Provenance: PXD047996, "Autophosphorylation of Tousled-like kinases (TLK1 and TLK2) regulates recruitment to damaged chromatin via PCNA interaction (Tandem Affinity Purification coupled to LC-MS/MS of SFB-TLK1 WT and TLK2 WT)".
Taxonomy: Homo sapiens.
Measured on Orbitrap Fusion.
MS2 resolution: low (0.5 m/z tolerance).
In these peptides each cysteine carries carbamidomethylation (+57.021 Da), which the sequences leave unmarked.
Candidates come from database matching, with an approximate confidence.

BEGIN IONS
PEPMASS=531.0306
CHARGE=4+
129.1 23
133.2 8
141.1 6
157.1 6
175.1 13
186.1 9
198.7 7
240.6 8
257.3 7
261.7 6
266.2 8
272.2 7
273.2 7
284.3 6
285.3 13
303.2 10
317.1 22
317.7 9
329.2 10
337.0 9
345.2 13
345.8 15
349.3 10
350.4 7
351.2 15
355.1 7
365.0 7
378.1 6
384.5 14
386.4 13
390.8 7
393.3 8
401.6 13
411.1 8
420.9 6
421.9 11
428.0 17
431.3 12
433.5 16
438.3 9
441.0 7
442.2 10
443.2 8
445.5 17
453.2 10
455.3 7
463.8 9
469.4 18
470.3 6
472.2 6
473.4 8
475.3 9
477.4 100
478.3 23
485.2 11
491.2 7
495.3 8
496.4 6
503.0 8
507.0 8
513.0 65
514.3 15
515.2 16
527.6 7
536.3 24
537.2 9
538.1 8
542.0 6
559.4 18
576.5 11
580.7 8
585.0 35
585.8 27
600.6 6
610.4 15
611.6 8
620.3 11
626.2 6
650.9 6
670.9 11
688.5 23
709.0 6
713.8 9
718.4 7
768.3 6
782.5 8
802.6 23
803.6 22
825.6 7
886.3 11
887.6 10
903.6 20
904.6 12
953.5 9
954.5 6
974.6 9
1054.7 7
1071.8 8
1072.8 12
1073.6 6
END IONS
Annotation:
mz,ion
175.1,y1 +R
303.2,y2 +Q
431.3,y3 +K
559.4,y4 +Q
688.5,y5 +E
802.6,y6 +N
903.6,y7 +T
1071.8,y9 +PA
536.3,y9++
585.0,y10++ +P
285.3,b2 +RK
349.3,b6++
953.5,b9 +GQA
477.4,b9++
1054.7,y9-NH3
129.1,a1
257.3,a2
904.6,y7 iso1
954.5,b9 iso1
Matches:
* RKPPAM(+15.99)GQAPPATNEQKQR, probability 0.98
Molecular formula: C88H149N31O28S | Calculated mass: 2120.0909 Da | Precursor mass error: +1.1 ppm | Bond coverage: 11 of 18 | From protein: Serine/threonine-protein kinase tousled-like 2 (TLK2, Q86UE8) | Protein's organism: Homo sapiens | Residues the ladder does not order: R1-K2, P3-M6, G7-A9, P11-A12